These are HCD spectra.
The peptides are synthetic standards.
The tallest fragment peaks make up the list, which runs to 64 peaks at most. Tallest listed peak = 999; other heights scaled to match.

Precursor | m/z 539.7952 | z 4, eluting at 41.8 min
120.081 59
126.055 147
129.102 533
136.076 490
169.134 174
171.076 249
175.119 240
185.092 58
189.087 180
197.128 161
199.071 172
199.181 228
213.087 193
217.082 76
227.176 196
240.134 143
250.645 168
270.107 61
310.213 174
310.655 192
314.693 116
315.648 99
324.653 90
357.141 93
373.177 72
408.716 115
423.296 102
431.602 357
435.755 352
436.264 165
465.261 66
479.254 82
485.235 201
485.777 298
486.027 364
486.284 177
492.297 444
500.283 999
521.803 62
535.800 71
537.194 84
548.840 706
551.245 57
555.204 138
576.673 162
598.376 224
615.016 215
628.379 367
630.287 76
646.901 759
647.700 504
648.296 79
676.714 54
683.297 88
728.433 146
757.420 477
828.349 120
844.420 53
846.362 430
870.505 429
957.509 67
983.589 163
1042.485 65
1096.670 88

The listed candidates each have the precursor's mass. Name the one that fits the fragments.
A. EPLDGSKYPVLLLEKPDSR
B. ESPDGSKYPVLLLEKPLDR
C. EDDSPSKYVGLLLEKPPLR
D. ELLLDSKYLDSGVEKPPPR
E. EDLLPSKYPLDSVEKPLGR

Candidate B, ESPDGSKYPVLLLEKPLDR. b and y ions that find a matching peak: 1 for A, 19 for B, 1 for C, 3 for D and 1 for E.

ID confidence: 0.99
Peaks accounted for: 500.28 (y4); 646.90 (y11^2); 548.84 (y9^2); 136.08 (immonium Y); 757.42 (y6); 492.30 (y8^2); 846.36 (b8-H2O); 870.51 (y7); 628.38 (y5); 486.03 (y17^4 13C); 431.60 (y11^3); 435.76 (y7^2); 485.78 (y17^4); 175.12 (y1); 199.18 (int LL-CO); 598.38 (y10^2); 615.02 (y16^3); 485.24 (int PDGSK); 227.18 (int LL); 213.09 (int PD); 189.09 (a2); 169.13 (int PV-CO); 310.21 (int PVL); 199.07 (b2-H2O); 250.65 (y4^2); 983.59 (y8); 576.67 (y15^3); 197.13 (int PV); 728.43 (y12^2); 555.20 (b6-H2O); 314.69 (y5^2); 423.30 (int PVLL); 357.14 (int SPDG); 1096.67 (y9); 683.30 (b7-H2O); 648.30 (int PDGSKY); 217.08 (b2); 1042.49 (b10-H2O); 270.11 (int PDG); 185.09 (int SP)